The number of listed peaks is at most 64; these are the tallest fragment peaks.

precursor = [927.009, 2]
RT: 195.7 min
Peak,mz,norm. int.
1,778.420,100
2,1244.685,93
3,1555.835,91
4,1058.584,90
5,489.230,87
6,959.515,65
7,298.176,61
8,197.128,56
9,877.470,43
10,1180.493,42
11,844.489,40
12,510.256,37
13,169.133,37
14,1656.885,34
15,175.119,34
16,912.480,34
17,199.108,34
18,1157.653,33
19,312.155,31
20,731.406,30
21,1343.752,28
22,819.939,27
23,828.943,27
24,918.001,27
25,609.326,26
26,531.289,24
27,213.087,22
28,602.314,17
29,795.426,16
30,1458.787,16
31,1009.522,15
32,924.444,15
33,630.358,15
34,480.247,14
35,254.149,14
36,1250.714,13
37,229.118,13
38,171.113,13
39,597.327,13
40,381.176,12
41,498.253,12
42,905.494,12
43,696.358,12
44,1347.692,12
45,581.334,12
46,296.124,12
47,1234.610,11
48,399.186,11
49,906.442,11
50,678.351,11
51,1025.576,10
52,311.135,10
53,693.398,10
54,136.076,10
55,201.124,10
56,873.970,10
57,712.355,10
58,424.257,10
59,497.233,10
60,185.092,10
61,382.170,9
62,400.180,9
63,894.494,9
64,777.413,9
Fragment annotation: y(1) +R (175.119) | y(4) +NLE (531.289) | y(5) +V (630.358) | y(6) +T (731.406) | y(7) +L (844.489) | y(8) +D (959.515) | y(9) +V (1058.584) | y(10) +V (1157.653) | y(11) +S (1244.685) | y(12) +V (1343.752) | y(13) +N[+0.9840] (1458.787) | y(14) +P (1555.835) | y(14)^2 (778.420) | y(15) +T (1656.885) | y(15)^2 (828.943) | y(16)^2 +P (877.470) | b(2) +VP (197.128) | b(3) +T (298.176) | b(5) +PN[+0.9840] (510.256) | b(6) +V (609.326) | b(7) +S (696.358) | b(8) +V (795.426) | b(9) +V (894.494) | b(10) +D (1009.522) | y(15)-H2O^2 (819.939) | b(7)-H2O (678.351) | b(8)-H2O (777.413) | a(2) (169.133) | precursor-H2O^2 (918.001) | int(PT-CO) (171.113) | int(PN[+0.9840]-CO) (185.092) | int(PT) (199.108) | int(TV) (201.124) | int(PN[+0.9840]) (213.087) | int(DL) (229.118) | int(PN[+0.9840]V) (312.155) | int(PN[+0.9840]VS) (399.186) | int(PN[+0.9840]VSV) (498.253) | int(PN[+0.9840]VSVV) (597.327)
Possible peptides:
1. VPTPN[+0.9840]VSVVDLTVNLER, high
PTMs: deamidation on N5; Formula: C81H137N21O28; Calculated monoisotopic mass: 1851.9942 Da; Intensity explained: 75%; Observed mass: 1852.003 Da; Residues the ladder does not order: N14-E16

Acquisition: The sample: organism: Synechococcus; treatment: cyanophage infection. The digest was prepared with trypsin. Spectra were acquired by HCD fragmentation; the instrument was Q Exactive.